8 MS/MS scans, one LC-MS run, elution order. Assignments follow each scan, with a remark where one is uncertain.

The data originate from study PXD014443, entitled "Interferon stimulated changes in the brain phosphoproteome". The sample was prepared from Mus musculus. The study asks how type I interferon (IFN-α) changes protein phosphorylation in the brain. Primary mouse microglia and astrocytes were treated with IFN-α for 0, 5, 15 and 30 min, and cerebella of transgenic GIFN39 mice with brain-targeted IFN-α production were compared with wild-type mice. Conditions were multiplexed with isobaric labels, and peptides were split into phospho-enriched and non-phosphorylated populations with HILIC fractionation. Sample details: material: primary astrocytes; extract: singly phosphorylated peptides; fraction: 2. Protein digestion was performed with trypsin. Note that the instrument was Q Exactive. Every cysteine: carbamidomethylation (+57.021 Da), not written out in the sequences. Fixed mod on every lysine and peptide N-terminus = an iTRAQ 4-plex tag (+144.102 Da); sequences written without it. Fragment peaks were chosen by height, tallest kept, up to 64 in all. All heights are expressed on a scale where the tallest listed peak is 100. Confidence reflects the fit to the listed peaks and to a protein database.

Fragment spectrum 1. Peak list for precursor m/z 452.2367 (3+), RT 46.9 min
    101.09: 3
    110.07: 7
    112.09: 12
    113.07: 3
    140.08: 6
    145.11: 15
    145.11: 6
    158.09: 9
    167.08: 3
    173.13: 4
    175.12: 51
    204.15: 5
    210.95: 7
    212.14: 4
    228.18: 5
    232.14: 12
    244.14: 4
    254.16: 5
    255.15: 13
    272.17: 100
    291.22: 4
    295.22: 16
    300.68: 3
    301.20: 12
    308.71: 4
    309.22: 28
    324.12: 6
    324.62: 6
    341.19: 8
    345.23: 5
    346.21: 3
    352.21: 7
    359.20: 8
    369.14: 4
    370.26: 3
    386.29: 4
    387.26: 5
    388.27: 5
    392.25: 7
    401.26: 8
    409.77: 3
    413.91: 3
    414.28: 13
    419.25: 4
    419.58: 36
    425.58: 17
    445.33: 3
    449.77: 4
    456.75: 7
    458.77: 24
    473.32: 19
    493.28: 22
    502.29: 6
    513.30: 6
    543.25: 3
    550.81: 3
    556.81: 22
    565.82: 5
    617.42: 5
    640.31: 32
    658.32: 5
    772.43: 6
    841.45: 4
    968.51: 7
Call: SIKPSDS[Phospho]PR (45%) / SLKPSDS[Phospho]PR (45%) / SIKPS[Phospho]DSPR (10%)
What each peak is, assuming the first: 112.09: imm(R-NH3) | 145.11: intact tag | 158.09: y1-NH3 | 175.12: y1 | 204.15: a1 | 232.14: b1 | 254.16: y2-H2O | 255.15: y2-NH3 | 272.17: y2 | 309.22: b3²⁺ | 341.19: y3-H3PO4 | 345.23: b2 | 370.26: int(KP) | 386.29: int(IK) | 392.25: b5-H2O²⁺ | 401.26: b5²⁺ | 419.58: precursor-H3PO4³⁺ | 449.77: b6-H2O²⁺ | 456.75: y7-H3PO4²⁺ | 458.77: b6²⁺ | 493.28: b7-H3PO4²⁺ | 513.30: y8-H3PO4²⁺ | 543.25: y5-H3PO4 | 617.42: b3 | 640.31: y6-H3PO4

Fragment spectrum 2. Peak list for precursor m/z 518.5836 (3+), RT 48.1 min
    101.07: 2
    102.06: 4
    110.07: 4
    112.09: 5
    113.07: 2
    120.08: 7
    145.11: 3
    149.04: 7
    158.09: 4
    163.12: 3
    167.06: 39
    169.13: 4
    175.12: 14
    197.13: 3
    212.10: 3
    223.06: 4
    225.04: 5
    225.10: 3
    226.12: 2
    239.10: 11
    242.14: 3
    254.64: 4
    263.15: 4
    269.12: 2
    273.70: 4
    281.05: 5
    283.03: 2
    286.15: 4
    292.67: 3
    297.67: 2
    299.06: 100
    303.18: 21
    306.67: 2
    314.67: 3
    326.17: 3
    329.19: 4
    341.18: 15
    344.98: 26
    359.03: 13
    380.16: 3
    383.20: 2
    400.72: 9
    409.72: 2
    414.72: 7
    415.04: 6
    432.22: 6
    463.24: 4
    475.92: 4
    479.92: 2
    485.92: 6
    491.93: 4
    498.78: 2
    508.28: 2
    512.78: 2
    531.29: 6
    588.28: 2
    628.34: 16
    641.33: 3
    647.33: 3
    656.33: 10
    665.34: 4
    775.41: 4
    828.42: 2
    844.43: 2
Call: SHRSS[Phospho]FPVEQR (60%) / SHRS[Phospho]SFPVEQR (35%)
What each peak is, assuming the first: 101.07: imm(Q) | 102.06: imm(E) | 110.07: imm(H) | 112.09: imm(R-NH3) | 120.08: imm(F) | 145.11: intact tag | 158.09: y1-NH3 | 175.12: y1 | 254.64: b3-NH3²⁺ | 263.15: b3²⁺ | 286.15: y2-NH3 | 297.67: b4-H2O²⁺ | 303.18: y2 | 306.67: b4²⁺ | 314.67: y5²⁺ | 326.17: int(PVE) | 341.18: b5-H3PO4²⁺ | 414.72: b6-H3PO4²⁺ | 432.22: y3 | 463.24: b7-H3PO4²⁺ | 485.92: precursor-H3PO4³⁺ | 508.28: b3-NH3 | 512.78: b8-H3PO4²⁺ | 531.29: y4 | 628.34: y5 | 641.33: b10-H3PO4²⁺ | 775.41: y6 | 828.42: b6-H3PO4 | 844.43: y7-H3PO4

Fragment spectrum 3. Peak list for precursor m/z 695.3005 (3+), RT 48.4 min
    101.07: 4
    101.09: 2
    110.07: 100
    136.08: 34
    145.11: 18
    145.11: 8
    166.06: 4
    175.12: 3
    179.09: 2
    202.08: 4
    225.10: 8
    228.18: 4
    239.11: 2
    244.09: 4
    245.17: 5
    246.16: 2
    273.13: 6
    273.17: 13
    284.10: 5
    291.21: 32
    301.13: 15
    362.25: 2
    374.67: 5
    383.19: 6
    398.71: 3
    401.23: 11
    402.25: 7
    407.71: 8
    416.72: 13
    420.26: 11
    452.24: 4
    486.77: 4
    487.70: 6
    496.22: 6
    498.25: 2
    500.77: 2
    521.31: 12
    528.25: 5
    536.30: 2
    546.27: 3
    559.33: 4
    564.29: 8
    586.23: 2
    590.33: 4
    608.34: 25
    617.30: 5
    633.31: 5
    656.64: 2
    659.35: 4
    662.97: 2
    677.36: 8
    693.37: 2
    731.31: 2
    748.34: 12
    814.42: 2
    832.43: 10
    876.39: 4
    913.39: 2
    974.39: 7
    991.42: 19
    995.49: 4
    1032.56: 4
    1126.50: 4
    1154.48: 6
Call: QQYS[Phospho]DQDYHSSTEK (99%)
What each peak is: 101.07: imm(Q) | 110.07: imm(H) | 136.08: imm(Y) | 145.11: intact tag | 225.10: int(HS) | 244.09: int(DQ) | 245.17: a1 | 273.13: int(YH-CO) | 273.17: b1 | 291.21: y1 | 301.13: int(YH) | 401.23: b2 | 402.25: y2-H2O | 407.71: y6-H2O²⁺ | 416.72: y6²⁺ | 420.26: y2 | 498.25: y7²⁺ | 521.31: y3 | 536.30: a3 | 564.29: b3 | 590.33: y4-H2O | 608.34: y4 | 633.31: b4-H3PO4 | 677.36: y5-H2O | 748.34: b5-H3PO4 | 814.42: y6-H2O | 832.43: y6 | 876.39: b6-H3PO4 | 991.42: b7-H3PO4 | 995.49: y7 | 1154.48: b8-H3PO4

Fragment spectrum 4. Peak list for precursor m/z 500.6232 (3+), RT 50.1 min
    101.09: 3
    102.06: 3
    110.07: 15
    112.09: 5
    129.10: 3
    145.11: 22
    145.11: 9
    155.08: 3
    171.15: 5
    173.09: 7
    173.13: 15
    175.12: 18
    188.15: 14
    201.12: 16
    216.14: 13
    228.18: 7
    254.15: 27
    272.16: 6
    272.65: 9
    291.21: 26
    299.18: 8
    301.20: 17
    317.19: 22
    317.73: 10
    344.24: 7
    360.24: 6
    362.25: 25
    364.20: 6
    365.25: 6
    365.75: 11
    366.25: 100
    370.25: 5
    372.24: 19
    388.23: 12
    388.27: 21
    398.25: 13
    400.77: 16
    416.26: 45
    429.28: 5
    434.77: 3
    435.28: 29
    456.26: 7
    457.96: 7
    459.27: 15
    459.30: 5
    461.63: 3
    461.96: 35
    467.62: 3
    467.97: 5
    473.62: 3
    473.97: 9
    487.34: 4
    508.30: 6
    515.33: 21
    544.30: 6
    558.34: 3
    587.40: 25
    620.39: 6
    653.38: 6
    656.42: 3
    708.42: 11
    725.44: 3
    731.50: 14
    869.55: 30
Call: ATVVSS[Phospho]PKAK (95%)
What each peak is: 145.11: intact tag | 173.13: int(TV-CO) | 188.15: a1 | 201.12: int(TV) | 216.14: b1 | 291.21: y1 | 299.18: b2-H2O | 317.19: b2 | 317.73: y3²⁺ | 344.24: y2-H2O | 362.25: y2 | 366.25: y4²⁺ | 370.25: int(PK) | 388.27: a3 | 398.25: b3-H2O | 400.77: y5-H3PO4²⁺ | 416.26: b3 | 467.97: precursor-H3PO4³⁺ | 515.33: b4 | 731.50: y4

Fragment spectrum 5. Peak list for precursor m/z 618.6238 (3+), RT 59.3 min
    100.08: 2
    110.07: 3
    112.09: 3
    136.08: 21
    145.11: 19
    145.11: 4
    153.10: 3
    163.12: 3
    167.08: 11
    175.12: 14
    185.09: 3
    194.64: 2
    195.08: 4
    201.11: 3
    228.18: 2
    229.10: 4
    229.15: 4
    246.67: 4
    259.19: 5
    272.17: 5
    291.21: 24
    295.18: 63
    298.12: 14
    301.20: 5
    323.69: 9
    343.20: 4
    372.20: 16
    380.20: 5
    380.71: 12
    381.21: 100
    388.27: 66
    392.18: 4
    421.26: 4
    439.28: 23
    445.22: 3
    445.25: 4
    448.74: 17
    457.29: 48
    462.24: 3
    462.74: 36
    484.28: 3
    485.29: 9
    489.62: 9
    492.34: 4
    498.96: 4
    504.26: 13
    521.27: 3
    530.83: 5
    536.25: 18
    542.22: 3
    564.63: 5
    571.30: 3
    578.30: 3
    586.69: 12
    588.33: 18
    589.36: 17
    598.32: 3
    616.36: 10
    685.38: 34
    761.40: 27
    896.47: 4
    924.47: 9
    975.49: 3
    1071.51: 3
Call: EVGEAFT[Phospho]ILS[Phospho]DPK (45%) / RPS[Phospho]REGGEGGEGERR with an M+1 precursor (15%)
What each peak is, assuming the first: 145.11: intact tag | 194.64: y2²⁺ | 291.21: y1 | 388.27: y2 | 448.74: y6²⁺ | 485.29: y3-H2O | 896.47: y6 | 1071.51: b8

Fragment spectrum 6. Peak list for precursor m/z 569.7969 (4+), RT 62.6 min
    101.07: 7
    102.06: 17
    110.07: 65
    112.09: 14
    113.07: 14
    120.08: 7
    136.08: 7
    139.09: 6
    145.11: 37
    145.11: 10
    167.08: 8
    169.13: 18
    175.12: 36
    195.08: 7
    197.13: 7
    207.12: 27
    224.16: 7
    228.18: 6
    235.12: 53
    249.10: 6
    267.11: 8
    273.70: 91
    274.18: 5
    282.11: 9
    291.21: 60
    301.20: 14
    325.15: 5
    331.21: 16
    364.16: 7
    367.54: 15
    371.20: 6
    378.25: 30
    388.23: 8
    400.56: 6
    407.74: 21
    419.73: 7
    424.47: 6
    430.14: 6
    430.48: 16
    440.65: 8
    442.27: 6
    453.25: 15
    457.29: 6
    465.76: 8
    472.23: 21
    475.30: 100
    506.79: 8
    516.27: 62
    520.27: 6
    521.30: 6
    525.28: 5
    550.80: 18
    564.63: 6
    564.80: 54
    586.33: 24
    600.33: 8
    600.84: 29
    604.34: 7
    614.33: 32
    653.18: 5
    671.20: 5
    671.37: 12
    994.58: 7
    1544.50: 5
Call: ANSKSEGS[Phospho]PVLPHEPSK (98%)
What each peak is: 102.06: imm(E) | 110.07: imm(H) | 145.11: intact tag | 169.13: int(PV-CO) | 197.13: int(PV) | 207.12: int(PH-CO) | 235.12: int(PH) | 249.10: int(HE-H2O) | 267.11: int(HE) | 274.18: y1-NH3 | 291.21: y1 | 364.16: int(PHE) | 371.20: y5²⁺ | 378.25: y2 | 419.73: y6²⁺ | 453.25: b6²⁺ | 457.29: y3-H2O | 475.30: y3 | 516.27: b8-H3PO4²⁺ | 564.80: b9-H3PO4²⁺ | 586.33: y4-H2O | 604.34: y4 | 614.33: b10-H3PO4²⁺

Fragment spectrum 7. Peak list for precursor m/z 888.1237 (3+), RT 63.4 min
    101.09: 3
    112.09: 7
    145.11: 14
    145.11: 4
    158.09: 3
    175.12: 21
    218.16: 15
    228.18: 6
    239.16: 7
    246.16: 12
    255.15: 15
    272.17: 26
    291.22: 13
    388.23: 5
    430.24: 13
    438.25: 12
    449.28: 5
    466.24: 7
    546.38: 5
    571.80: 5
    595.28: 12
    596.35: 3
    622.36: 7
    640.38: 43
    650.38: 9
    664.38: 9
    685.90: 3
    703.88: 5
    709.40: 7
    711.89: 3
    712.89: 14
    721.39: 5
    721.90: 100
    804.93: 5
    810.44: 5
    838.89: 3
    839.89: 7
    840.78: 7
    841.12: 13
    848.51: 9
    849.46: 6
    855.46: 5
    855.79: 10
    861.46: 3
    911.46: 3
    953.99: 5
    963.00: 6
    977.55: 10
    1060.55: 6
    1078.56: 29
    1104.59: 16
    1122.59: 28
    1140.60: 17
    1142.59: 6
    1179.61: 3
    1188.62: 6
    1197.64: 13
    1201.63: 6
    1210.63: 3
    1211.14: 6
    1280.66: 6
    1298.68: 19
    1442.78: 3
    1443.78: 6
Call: TGYETSKKDPSQTS[Phospho]PLGTPR (98%)
What each peak is: 112.09: imm(R-NH3) | 145.11: intact tag | 158.09: y1-NH3 | 175.12: y1 | 218.16: a1 | 246.16: b1 | 255.15: y2-NH3 | 272.17: y2 | 388.23: int(KD) | 430.24: y4 | 438.25: a3 | 466.24: b3 | 595.28: b4 | 622.36: y6-H2O | 640.38: y6 | 664.38: b8²⁺ | 709.40: y7-H3PO4 | 712.89: b9-H2O²⁺ | 721.90: b9²⁺ | 804.93: b11-H2O²⁺ | 810.44: y8-H3PO4 | 855.46: precursor-H3PO4³⁺ | 855.79: precursor-H3PO4³⁺ isotope | 963.00: b14-H3PO4²⁺ | 1122.59: y11-H3PO4 | 1442.78: b9

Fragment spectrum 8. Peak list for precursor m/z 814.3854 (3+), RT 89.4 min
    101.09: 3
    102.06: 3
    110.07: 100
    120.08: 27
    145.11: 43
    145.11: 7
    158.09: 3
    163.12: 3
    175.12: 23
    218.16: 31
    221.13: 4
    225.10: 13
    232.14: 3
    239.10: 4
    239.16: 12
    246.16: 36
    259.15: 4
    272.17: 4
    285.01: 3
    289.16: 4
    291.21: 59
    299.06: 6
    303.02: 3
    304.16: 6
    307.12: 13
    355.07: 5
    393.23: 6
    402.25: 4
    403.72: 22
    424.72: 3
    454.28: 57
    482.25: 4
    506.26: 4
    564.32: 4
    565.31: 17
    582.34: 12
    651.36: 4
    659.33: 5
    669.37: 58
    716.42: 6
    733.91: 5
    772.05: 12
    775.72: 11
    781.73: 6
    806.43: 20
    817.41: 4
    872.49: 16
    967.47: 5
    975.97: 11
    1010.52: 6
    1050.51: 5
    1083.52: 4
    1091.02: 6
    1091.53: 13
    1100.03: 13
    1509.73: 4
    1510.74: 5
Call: TFPSDRSSS[Phospho]LEGFHSQYK (40%) / TFPSDRS[Phospho]SSLEGFHSQYK (25%) / TFPSDRSS[Phospho]SLEGFHSQYK (20%) / TFPS[Phospho]DRSSSLEGFHSQYK (15%)
What each peak is, assuming the first: 102.06: imm(E) | 110.07: imm(H) | 120.08: imm(F) | 145.11: intact tag | 218.16: a1 | 225.10: int(HS) | 246.16: b1 | 291.21: y1 | 393.23: b2 | 403.72: y5²⁺ | 424.72: b6²⁺ | 454.28: y2 | 564.32: y3-H2O | 565.31: y3-NH3 | 582.34: y3 | 651.36: y4-H2O | 669.37: y4 | 781.73: precursor-H3PO4³⁺ | 806.43: y5 | 975.97: y16-H3PO4²⁺ | 1010.52: y7 | 1091.53: b9-H3PO4